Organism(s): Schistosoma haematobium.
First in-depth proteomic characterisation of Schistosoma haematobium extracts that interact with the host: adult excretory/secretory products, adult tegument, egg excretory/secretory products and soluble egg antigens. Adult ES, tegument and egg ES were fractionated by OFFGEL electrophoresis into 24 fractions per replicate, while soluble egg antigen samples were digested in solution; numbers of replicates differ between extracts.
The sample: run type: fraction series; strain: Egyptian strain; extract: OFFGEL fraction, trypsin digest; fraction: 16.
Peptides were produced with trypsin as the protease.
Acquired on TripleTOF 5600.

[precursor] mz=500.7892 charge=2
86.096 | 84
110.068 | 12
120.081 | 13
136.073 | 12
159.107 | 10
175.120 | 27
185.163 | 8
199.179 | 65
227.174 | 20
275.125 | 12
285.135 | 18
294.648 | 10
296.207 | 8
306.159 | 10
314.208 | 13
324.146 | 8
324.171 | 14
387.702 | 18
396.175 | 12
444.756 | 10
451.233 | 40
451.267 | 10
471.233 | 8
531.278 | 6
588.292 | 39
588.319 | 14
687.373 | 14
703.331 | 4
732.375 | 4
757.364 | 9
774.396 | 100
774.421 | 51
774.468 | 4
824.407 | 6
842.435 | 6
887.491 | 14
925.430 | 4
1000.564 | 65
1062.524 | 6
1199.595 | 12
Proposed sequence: LISVHFER
Confidence in the match: firm, 99%
Calculated monoisotopic mass: 999.5502 Da; Mass error: +13.7 ppm; Share of listed intensity explained: 74%; Bond coverage: 6 of 7; Organism: Schistosoma haematobium; Neutral mass: 999.564 Da
Fragment ions: [(86.096, "imm L/I"), (120.081, "imm F"), (175.120, "y1"), (199.179, "a2"), (227.174, "b2"), (285.135, "internal HF"), (294.648, "y4 2+"), (296.207, "b3-H2O"), (306.159, "internal SVH-H2O"), (314.208, "b3"), (324.171, "internal SVH"), (387.702, "y6 2+"), (451.233, "y3"), (471.233, "internal SVHF"), (588.292, "y4"), (687.373, "y5"), (757.364, "y6-NH3"), (774.396, "y6"), (887.491, "y7"), (1000.564, "parent")]